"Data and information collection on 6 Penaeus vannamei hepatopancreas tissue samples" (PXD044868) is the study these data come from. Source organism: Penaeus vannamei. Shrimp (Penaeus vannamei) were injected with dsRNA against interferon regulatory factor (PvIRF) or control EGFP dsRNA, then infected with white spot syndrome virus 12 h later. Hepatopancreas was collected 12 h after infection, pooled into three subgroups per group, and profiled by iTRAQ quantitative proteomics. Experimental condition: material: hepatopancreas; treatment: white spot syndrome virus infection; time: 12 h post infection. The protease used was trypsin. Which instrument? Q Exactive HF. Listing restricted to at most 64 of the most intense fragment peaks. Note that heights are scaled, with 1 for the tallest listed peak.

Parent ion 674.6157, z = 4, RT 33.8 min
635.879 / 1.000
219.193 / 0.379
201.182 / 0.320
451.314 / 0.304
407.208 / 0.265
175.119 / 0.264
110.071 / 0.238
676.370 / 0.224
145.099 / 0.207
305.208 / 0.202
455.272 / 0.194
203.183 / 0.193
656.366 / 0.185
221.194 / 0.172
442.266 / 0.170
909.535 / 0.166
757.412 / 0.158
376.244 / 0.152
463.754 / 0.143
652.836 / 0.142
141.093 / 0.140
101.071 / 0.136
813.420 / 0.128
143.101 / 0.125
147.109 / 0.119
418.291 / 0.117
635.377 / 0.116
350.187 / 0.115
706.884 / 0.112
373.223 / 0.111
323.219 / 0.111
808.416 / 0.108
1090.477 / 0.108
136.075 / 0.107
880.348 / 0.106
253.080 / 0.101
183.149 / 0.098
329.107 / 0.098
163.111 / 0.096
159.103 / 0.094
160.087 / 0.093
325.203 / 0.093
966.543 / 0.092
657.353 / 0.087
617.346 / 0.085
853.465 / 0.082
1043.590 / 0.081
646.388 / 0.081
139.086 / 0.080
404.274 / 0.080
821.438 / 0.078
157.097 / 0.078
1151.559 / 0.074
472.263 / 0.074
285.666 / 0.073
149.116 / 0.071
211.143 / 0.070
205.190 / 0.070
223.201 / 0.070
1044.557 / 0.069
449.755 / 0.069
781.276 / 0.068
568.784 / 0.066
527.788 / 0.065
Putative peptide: [iTRAQ8plex]-HQENLQQTTAEFEEVK[iTRAQ8plex]R - 99%
Modifications: an iTRAQ 8-plex tag on the N-terminus and an iTRAQ 8-plex tag on K16
Molecular formula: C102[13C]14H187N33[15N]2O38
Calculated mass: 2694.4187 Da
Intensity explained: 23%
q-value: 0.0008
Observed mass: 2694.434 Da
Order not fixed by the main ion series: A10-K16
Explained peaks: 101.071 is Imm-Q, 110.071 is Imm-H, 175.119 is y1, 285.666 is b2^2, 350.187 is b3^2, 407.208 is b4^2, 442.266 is b1, 463.754 is b5^2, 527.788 is b6^2, 656.366 is y8^2, 706.884 is y9^2, 757.412 is y10^2, 813.420 is b4, 821.438 is y11^2